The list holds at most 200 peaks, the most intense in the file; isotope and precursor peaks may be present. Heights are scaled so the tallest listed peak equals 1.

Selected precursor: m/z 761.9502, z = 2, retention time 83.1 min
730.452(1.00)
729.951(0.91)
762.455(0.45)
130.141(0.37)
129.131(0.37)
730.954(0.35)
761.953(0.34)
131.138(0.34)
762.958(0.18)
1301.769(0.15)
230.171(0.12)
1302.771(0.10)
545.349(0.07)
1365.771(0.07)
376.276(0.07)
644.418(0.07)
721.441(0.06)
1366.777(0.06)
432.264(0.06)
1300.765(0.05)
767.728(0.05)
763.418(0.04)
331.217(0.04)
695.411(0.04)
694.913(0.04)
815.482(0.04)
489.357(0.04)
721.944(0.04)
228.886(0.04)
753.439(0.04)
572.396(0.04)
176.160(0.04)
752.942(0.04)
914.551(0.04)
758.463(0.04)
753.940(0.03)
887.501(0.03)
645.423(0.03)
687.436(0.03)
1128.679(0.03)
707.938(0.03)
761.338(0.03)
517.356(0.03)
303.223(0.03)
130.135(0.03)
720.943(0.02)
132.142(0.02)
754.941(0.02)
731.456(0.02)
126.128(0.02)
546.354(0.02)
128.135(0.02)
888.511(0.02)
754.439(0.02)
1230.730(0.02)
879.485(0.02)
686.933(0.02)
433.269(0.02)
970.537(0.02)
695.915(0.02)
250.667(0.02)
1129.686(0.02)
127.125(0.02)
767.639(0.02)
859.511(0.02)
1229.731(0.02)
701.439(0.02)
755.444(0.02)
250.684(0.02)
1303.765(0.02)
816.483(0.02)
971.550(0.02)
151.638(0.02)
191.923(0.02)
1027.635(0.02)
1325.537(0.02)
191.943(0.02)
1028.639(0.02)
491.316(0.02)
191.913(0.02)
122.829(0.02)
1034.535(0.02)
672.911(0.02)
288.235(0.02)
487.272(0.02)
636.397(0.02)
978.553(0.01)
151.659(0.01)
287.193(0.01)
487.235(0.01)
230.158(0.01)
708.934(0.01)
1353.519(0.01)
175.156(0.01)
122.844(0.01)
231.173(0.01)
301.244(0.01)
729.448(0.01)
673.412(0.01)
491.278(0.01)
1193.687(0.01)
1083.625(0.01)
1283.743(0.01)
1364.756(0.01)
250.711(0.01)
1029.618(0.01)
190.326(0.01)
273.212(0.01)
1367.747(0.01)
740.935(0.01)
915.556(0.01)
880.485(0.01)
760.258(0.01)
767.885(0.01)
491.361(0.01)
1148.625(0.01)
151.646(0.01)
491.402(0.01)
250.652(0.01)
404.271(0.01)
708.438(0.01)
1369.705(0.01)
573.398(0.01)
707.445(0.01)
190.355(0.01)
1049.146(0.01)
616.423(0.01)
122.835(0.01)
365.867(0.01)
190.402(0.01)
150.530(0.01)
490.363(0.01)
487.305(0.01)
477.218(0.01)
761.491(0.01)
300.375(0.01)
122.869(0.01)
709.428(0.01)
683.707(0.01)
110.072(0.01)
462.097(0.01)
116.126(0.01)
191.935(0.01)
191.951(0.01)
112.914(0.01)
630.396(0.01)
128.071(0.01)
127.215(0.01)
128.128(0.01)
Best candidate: (tmt)-TTLVNEM(ox)LK(tmt)
Reliability: very likely
Mods: a TMT 6/10/11-plex tag on the N-terminus, oxidation on M7 and a TMT 6/10/11-plex tag on K9
Monoisotopic mass: 1521.8842 Da
Intensity explained: 76%
Backbone bonds with an ion: 8 of 8
Matched peaks: 126.128: reporter ion | 127.125: reporter ion | 128.128: reporter ion | 128.135: reporter ion | 129.131: reporter ion | 130.135: reporter ion | 130.141: reporter ion | 131.138: reporter ion | 132.142: reporter ion iso1 | 230.171: cleaved tag | 231.173: cleaved tag iso1 | 303.223: a1 | 331.217: b1 | 376.276: y1 | 404.271: a2 | 432.264: b2 | 433.269: b2 iso1 | 489.357: y2 | 490.363: y2 iso1 | 517.356: a3 | 545.349: b3 | 546.354: b3 iso1 | 572.396: y3-64 | 573.398: y3-64 iso1 | 616.423: a4 | 636.397: y3 | 644.418: b4 | 645.423: b4 iso1 | 701.439: y4-64 | 729.951: precursor-64^2 | 730.452: precursor-64^2 iso1 | 730.954: precursor-64^2 iso2 | 731.456: precursor-64^2 iso3 | 752.942: precursor-18^2 | 753.439: precursor-17^2 | 753.940: precursor-17^2 iso1 | 754.439: precursor-17^2 iso2 | 754.941: precursor-17^2 iso3 | 758.463: b5 | 761.953: precursor^2 | 762.455: precursor^2 iso1 | 762.958: precursor^2 iso2 | 815.482: y5-64 | 816.483: y5-64 iso1 | 859.511: a6 | 879.485: y5 | 880.485: y5 iso1 | 887.501: b6 | 888.511: b6 iso1 | 914.551: y6-64 | 915.556: y6-64 iso1 | 970.537: b7-64 | 978.553: y6 | 1027.635: y7-64 | 1028.639: y7-64 iso1 | 1034.535: b7 | 1083.625: b8-64 | 1128.679: y8-64 | 1129.686: y8-64 iso1

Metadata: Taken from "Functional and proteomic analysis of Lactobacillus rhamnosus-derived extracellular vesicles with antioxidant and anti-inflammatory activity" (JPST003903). Organism of origin: Lacticaseibacillus rhamnosus. Experimental condition: strain: BS-Pro-8 (KCTC 15876BP); material: bacterial vesicles (extracellular vesicles and cell-derived vesicles, pooled); method: TMT 6-plex, nano-LC C18, Orbitrap Exploris 480; tmt channels: extracellular vesicles and cell-derived vesicles. Digestion was done with trypsin. For these spectra the fragmentation method was HCD.